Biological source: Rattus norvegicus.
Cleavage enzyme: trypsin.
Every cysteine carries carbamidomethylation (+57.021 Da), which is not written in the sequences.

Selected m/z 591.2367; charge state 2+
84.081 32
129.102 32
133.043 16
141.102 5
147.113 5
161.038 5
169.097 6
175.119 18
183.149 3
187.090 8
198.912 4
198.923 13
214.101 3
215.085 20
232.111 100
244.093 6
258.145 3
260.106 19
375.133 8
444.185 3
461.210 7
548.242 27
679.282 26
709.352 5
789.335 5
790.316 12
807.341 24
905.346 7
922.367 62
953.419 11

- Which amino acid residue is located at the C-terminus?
  Arginine (R).

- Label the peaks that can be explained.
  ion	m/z
y1	175.119
y4	461.210
y5	548.242
y6	679.282
y7	807.341
y8	922.367
b2	260.106
b3	375.133
y4-NH3	444.185
y7-H2O	789.335
y7-NH3	790.316
y8-NH3	905.346
a1	133.043
a2	232.111
int. DQ	244.093

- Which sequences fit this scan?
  {"CVDQMSNGDR": "99%"}

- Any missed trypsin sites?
  It has none.

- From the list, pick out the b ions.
  b2 and b3.

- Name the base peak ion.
  The ion observed at m/z 232.111 is a2. It represents the first 2 residues (CV), charge 1+, minus CO.

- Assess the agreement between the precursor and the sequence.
  The deviation from the calculated m/z of 591.2373 is -1.1 ppm.